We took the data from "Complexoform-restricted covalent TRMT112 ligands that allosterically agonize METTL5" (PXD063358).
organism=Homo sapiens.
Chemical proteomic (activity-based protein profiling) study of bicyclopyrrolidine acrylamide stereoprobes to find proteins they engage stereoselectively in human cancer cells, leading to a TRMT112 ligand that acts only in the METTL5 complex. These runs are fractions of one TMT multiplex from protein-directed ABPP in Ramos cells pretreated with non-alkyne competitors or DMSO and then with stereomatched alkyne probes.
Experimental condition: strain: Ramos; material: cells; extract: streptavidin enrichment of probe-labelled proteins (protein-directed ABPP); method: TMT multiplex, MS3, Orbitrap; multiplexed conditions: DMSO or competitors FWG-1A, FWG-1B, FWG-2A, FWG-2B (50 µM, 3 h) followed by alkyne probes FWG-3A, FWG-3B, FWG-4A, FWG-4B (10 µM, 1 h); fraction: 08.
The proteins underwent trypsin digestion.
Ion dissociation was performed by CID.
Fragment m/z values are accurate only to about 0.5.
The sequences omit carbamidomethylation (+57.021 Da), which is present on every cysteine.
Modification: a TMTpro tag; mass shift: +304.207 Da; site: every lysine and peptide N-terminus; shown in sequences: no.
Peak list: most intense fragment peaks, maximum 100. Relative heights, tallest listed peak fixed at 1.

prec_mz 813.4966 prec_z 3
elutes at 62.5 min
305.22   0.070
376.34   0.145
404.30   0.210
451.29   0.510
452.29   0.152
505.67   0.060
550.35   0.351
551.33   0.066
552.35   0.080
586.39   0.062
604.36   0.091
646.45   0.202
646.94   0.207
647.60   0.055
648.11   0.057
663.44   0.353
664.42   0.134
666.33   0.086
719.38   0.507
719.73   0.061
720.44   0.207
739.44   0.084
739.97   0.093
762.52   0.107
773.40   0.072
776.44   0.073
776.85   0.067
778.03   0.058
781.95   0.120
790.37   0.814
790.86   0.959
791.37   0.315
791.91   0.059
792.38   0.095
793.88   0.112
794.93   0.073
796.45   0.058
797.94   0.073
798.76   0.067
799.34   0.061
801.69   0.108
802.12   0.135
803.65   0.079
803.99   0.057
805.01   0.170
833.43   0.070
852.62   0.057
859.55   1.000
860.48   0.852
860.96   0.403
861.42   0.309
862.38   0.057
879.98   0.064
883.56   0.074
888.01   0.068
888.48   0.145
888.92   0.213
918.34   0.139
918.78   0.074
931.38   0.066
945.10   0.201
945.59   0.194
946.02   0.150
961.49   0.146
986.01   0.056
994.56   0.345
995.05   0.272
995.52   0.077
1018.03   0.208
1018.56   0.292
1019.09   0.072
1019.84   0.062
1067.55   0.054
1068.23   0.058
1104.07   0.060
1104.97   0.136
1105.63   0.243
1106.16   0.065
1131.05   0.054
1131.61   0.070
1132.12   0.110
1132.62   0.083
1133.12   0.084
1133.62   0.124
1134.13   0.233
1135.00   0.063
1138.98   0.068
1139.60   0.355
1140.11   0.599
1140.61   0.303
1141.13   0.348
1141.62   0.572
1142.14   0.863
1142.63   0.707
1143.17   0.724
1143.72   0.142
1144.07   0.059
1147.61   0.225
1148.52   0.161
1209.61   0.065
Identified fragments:
ion	m/z
y(1) +K	451.29
y(2) +V	550.35
y(3) +L	663.44
y(4) +V	762.52
y(5) +P	859.55
y(8)^2+ +GEK	739.97
y(9)^2+ +Q	803.65
y(10)^2+ +N	860.96
y(11)^2+ +D	918.34
y(13)^2+ +TV	1018.03
b(1) +V	404.30
b(3) +TV	604.36
b(4) +D	719.38
b(5) +N	833.43
b(6) +Q	961.49
b(7) +G	1018.56
b(8) +E	1147.61
b(9)^2+ +K	790.86
b(11)^2+ +PV	888.48
b(12)^2+ +L	945.10
b(13)^2+ +V	994.56
b(3)-H2O	586.39
a(1)	376.34
y(3)-NH3 or y(6)^2+	646.45
y(1) isotope	452.29
y(2) isotope	551.33
y(3) isotope	664.42
b(8) isotope	1148.52
Peptide candidates:
1. VTVDNQGEKPVLVK: 99%
Modifications: only the fixed ones; Chemical formula: C91[13C]21H191N21[15N]6O31; Calculated monoisotopic mass: 2437.4726 Da; Mass error: -1.9 ppm; Share of listed intensity explained: 37%; Bond coverage: 12 of 13; Stretches of unproven order: T2-V3